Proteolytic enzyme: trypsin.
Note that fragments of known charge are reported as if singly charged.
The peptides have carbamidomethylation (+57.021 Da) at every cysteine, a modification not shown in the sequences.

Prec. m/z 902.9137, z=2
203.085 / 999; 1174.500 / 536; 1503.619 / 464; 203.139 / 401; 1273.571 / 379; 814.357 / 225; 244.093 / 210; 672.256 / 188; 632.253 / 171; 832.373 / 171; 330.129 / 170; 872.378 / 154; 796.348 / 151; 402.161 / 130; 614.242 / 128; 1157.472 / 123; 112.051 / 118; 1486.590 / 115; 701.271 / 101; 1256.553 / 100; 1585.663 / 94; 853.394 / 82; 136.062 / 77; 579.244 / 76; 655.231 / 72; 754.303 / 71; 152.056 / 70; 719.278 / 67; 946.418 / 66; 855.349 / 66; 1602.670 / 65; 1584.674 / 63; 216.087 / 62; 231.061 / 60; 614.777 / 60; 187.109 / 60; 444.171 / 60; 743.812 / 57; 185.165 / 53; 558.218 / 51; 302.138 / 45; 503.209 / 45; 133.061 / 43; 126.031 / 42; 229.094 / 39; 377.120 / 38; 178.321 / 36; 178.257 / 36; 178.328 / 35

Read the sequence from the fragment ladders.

Precursor neutral mass is 1803.813 Da (m/z 902.9137, charge state 2+).

The b ions, taken from the N-terminus, build up from a proton (1.007):
b2 244.093: +243.086 = a gap that may be D + Q, or E + N, or G + W (this step gives no order)
b4 402.161: +158.068 = a gap that may be A + S, or G + T (this step gives no order)
b5 503.209: +101.048 = T
b6 632.253: +129.044 = E
b7 719.278: +87.025 = S
b8 832.373: +113.095 = L/I
b9 946.418: +114.045 = N
b11 1174.500: +228.082 = a gap that may be M + P, or N + N (this step gives no order)
b12 1273.571: +99.071 = V
b14 1503.619: +230.048 = maybe D + D
b15 1602.670: +99.051 = V
Taking water and the last b ion from MH+ leaves 184.14 = a gap that may be A + L/I (this step gives no order)

The steps fix [243.086 Da][158.068 Da]TESLN[228.082 Da]V[230.048 Da]V[184.14 Da], where a mass stands for residues that they leave open. Leu and Ile weigh the same, so both are written L.

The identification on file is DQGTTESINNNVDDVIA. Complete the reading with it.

243.086: DQ, 243.086 by calculation
158.068: GT, 158.069 by calculation
228.082: NN, 228.086 by calculation
230.048: DD, 230.054 by calculation
184.14: IA, 184.121 by calculation
The peptide's calculated mass is 1803.812 Da.

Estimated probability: 99%
Fragment annotation: y2 203.139, int(NN) 229.094, int(DD) 231.061, b2 244.093, int(VDD) 330.129, b4 402.161, int(NVDD) 444.171, b5 503.209, b6-H2O 614.242, b6 632.253, b7-H2O 701.271, b7 719.278, b8-H2O 814.357, b8 832.373, b9 946.418, b11-NH3 1157.472, b11 1174.500, b12-NH3 1256.553, b12 1273.571, b14-NH3 1486.590, b14 1503.619, b15-H2O 1584.674, b15-NH3 1585.663, b15 1602.670